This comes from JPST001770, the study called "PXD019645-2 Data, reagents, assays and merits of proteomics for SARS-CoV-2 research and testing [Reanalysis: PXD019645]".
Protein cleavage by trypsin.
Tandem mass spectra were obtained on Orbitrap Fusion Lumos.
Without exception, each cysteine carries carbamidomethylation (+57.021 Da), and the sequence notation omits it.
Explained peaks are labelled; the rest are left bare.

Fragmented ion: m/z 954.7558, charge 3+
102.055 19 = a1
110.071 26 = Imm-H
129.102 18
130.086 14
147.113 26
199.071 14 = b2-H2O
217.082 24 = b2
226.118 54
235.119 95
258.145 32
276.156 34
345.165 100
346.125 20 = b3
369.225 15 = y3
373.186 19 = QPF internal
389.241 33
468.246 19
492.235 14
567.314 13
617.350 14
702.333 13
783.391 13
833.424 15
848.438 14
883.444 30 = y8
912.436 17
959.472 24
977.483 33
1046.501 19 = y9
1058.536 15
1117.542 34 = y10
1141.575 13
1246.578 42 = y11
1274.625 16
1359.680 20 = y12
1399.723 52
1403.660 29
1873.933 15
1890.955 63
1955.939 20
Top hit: ESEDSETQPFDTHLEAYGPCLSPPR [0.90]
Mods: only the fixed ones | Chemical formula: C122H180N32O46S | Precursor mass error: +0.2 ppm | Explained intensity: 26% | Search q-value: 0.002 | Precursor neutral mass: 2861.246 Da